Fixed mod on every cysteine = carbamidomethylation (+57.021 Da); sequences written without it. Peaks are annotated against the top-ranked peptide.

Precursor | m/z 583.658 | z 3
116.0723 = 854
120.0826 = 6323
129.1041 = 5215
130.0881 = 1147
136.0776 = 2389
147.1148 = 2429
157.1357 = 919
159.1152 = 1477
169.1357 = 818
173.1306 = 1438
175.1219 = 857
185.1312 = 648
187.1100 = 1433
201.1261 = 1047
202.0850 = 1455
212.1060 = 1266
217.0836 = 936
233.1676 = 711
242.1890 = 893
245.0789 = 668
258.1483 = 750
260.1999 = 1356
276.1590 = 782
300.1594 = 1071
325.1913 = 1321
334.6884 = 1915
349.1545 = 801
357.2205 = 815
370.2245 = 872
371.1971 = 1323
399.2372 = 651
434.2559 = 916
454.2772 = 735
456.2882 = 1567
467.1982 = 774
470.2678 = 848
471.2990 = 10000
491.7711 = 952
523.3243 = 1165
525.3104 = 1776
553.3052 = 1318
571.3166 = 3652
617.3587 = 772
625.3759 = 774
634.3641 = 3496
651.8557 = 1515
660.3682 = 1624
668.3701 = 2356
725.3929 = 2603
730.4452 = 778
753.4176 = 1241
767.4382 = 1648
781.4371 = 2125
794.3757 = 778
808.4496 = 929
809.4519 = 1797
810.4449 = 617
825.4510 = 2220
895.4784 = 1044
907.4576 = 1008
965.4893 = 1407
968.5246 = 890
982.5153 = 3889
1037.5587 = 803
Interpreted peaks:
* 147.1148 = y1
* 260.1999 = y2
* 471.2990 = y4
* 634.3641 = y5
* 781.4371 = y6
* 895.4784 = y7
* 982.5153 = y8
* 242.1890 = b2
* 456.2882 = b4
* 571.3166 = b5
* 668.3701 = b6
* 334.6884 = b6^2
* 767.4382 = b7
* 968.5246 = b9
* 129.1041 = y1-H2O
* 130.0881 = y1-NH3
* 357.2205 = y3-NH3
* 965.4893 = y8-NH3
* 553.3052 = b5-H2O
* 159.1152 = int(VS-CO)
* 187.1100 = int(VS)
* 202.0850 = int(SN)
* 212.1060 = int(PN)
* 325.1913 = int(PNL)
* 349.1545 = int(SNF)
* 120.0826 = Imm-F
* 136.0776 = Imm-Y
Top hit: LKVDDPVSNFYPNLK
Estimated probability: 0.90
Modifications: none
Calculated mass: 1747.9145 Da
Explained intensity: 62%
Bond coverage: 11 of 14
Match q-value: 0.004

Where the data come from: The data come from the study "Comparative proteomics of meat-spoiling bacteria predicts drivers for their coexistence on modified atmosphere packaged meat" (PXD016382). Recorded for this sample: material: bacterial cells; medium: meat simulation medium; time: exponential growth phase. Cleaved with trypsin. Instrument = Q Exactive HF-X; fragmentation = HCD.